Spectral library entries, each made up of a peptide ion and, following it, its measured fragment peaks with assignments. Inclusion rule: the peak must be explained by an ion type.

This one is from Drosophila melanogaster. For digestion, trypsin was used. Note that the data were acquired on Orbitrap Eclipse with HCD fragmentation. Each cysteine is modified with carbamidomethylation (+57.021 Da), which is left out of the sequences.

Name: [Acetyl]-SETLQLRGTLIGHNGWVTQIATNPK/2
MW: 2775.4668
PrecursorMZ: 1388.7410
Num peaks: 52
226.15 16 y2-H2O
230.11 12 int. TQ
244.17 68 y2
341.18 20 y3-NH3
342.13 17 b3-H2O
358.21 42 y3
360.14 20 b3
455.21 19 b4-H2O
459.26 36 y4
473.22 15 b4
530.29 68 y5
643.38 31 y6
771.43 17 y7
781.92 16 b14²⁺
810.43 32 b15²⁺
870.46 28 b7
872.48 43 y8
903.47 38 b16²⁺
953.00 52 b17²⁺
971.55 14 y9
994.52 40 b18-H2O²⁺
1003.53 23 b18²⁺
1028.53 16 b9
1058.55 40 b19-H2O²⁺
1067.55 75 b19²⁺
1113.62 14 a10
1115.59 12 b20-NH3²⁺
1124.10 44 b20²⁺
1141.62 33 b10
1159.61 35 b21²⁺
1201.13 24 b22-H2O²⁺
1210.14 13 b22²⁺
1214.65 15 y11
1226.71 26 a11
1254.70 86 b11
1258.15 21 b23-H2O²⁺
1258.65 37 b23-NH3²⁺
1267.16 61 b23²⁺
1311.72 39 b12
1328.69 12 y12
1379.73 35 p-H2O²⁺
1380.23 100 p-NH3²⁺
1420.79 13 a13
1448.78 58 b13
1522.77 22 y14
1534.83 10 a14
1562.83 32 b14
1619.85 15 b15
1777.93 15 a16
1805.93 22 b16
1877.00 29 a17
1904.99 33 b17
Match confidence: confident, 99%

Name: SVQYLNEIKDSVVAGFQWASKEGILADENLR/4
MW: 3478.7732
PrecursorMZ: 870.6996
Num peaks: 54
159.11 44 a2
175.12 9 y1
187.11 19 b2
228.13 8 int. VQ
244.09 6 int. NE
276.13 9 int. FQ
315.17 30 b3
333.15 8 int. GFQ
402.25 10 y3
478.23 13 b4
531.29 33 y4
591.31 6 b5
595.81 7 b10²⁺
630.32 25 b11-H2O²⁺
639.32 7 b11²⁺
639.82 8 b11²⁺ 13C
646.31 61 y5
672.86 12 y12²⁺
679.85 9 b12-H2O²⁺
708.38 12 y13²⁺
717.35 100 y6
801.42 26 y14²⁺
830.43 73 y7
834.40 9 b7
856.44 10 y15-H2O²⁺
856.94 15 y15-NH3²⁺
865.44 11 y15²⁺
938.98 12 y16²⁺
943.52 8 y8
947.48 8 b8
967.49 59 y17²⁺
1000.54 36 y9
1003.01 47 y18²⁺
1052.54 54 y19²⁺
1055.87 10 y28³⁺
1056.21 23 y28³⁺ 13C
1098.56 9 y29³⁺
1098.90 25 y29³⁺ 13C
1129.58 33 y10
1145.59 6 y21²⁺
1190.61 7 b10
1203.11 6 y22²⁺
1257.68 14 y11
1259.63 23 b11-H2O
1267.15 10 y23²⁺
1269.14 22 b23²⁺
1277.64 21 b11
1344.71 26 y12
1358.69 12 b12-H2O
1376.70 19 b12
1415.75 21 y13
1475.77 8 b13
1546.80 6 b14
1601.83 9 y14
Match confidence: confident, 99%

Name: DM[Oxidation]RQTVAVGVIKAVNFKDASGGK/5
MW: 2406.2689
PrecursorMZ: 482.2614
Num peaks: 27
228.13 36 int. AVG
261.16 25 y3
315.64 30 b5-H2O²⁺
327.20 29 int. VAVG
348.19 30 y4
419.23 40 y5
497.62 56 y15³⁺
497.95 56 y15³⁺ 13C
530.64 29 y16³⁺
530.97 34 y16³⁺ 13C
534.25 99 y6
547.23 25 b4
547.29 40 y11²⁺
554.32 23 y17³⁺
554.65 30 y17³⁺ 13C
611.33 96 y12²⁺
630.26 27 b5-H2O
648.28 65 b5
662.35 58 y7
667.87 54 y13²⁺
668.37 60 y13²⁺ 13C
745.92 96 y15²⁺
746.42 100 y15²⁺ 13C
809.42 22 y8
923.46 46 y9
1022.52 39 y10
1093.56 72 y11
Match confidence: confident, 99%

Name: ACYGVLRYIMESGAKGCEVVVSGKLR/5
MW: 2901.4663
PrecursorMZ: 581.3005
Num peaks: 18
175.12 10 y1
186.12 8 int. KG
204.08 16 a2
232.08 38 b2
280.68 14 y5²⁺
330.21 15 y6²⁺
379.75 6 y7²⁺
473.32 29 y4
560.35 100 y5
659.42 90 y6
666.38 8 y12²⁺
758.49 39 y7
773.92 13 y15²⁺
836.78 12 y23³⁺
838.44 8 y16²⁺
857.56 6 y8
903.96 7 y17²⁺
1203.65 10 y11
Match confidence: confident, 99%

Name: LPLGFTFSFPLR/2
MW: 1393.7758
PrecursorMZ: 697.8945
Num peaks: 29
143.12 3 int. LG-CO
171.11 2 int. LG
175.12 10 y1
183.15 75 a2
211.14 73 b2
268.17 16 int. PLG
318.18 3 int. LGF
324.23 5 b3
353.25 2 a4
368.23 7 y3-NH3
381.25 8 b4
385.26 12 y3
415.23 9 int. PLGF
500.32 7 a5
516.28 2 int. PLGFT
527.28 2 y9-H2O²⁺
528.32 3 b5
532.32 8 y4
619.36 15 y5
632.35 4 y11-H2O²⁺
641.35 38 y11²⁺
688.89 3 p-H2O²⁺
766.42 30 y6
867.47 52 y7
1014.54 28 y8
1053.55 3 y9-H2O
1071.56 100 y9
1184.64 56 y10
1281.70 10 y11
Match confidence: confident, 99%